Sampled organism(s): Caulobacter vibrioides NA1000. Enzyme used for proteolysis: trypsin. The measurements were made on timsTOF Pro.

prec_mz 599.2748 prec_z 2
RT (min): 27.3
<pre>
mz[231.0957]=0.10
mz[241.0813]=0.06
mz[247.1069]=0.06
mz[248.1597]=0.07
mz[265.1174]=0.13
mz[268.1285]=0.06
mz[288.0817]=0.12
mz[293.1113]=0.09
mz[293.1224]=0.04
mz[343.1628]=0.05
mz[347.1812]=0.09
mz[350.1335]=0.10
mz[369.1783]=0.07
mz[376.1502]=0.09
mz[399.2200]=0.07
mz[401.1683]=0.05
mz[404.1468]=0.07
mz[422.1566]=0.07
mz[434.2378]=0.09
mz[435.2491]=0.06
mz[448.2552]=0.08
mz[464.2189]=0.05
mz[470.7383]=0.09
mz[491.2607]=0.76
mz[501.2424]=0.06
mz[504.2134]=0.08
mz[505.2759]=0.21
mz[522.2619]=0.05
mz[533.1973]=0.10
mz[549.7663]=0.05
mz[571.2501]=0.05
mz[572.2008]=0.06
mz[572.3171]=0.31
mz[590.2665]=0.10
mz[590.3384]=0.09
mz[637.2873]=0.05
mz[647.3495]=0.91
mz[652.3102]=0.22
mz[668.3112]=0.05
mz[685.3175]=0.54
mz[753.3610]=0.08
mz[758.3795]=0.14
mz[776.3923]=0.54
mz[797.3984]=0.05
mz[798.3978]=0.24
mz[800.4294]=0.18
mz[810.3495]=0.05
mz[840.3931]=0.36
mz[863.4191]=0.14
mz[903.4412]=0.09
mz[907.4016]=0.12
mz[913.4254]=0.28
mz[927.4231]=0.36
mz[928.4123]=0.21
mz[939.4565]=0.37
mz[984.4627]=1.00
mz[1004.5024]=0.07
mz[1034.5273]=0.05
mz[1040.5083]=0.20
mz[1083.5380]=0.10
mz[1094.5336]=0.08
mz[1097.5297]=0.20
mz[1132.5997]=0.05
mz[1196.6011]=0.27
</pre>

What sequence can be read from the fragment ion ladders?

The precursor at m/z 599.2748 with charge 2+ has a neutral mass of 1196.535 Da.

Starting from water plus a proton (19.018), the y series reads from the C-terminus:
y2 248.1597: +229.1419 = a gap that could be K + T
y3 434.2378: +186.0781 = W
y4 491.2607: +57.0229 = G
y 647.3495: +156.0888 = a gap that could be R, or G + V
y 776.3923: +129.0428 = E
y 939.4565: +163.0642 = Y
End of the y ladder to MH+: 258.09 = a gap consistent with E + E

Reading, N- to C-terminus: <gap 258.09>YE<gap 156.0888>GW<gap 229.1419> (unresolved stretches are given as masses).

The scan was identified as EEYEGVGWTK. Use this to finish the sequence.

The gap of 258.09 is EE, calculated 258.085.
The gap of 156.0888 is GV, calculated 156.090.
The gap of 229.1419 is TK, calculated 229.143.
Peptide mass: 1196.535 Da (calculated).

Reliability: high
Peak annotations: 231.0957 a2; 241.0813 b2-H2O; 248.1597 y2; 343.1628 internal EGVG; 350.1335 internal YEG; 404.1468 b3-H2O; 422.1566 b3; 434.2378 y3; 491.2607 y4; 572.3171 y5-H2O; 590.2665 parent-H2O++; 647.3495 y6; 758.3795 y7-H2O; 776.3923 y7; 939.4565 y8
Likely co-fragmented peptide: VGLSSTM[Oxidation]GPGFK [z=2] - 448.2552 y4; 505.2759 y5; 652.3102 y6; 753.3610 y7; 840.3931 y8; 927.4231 y9; 1040.5083 y10; 1097.5297 y11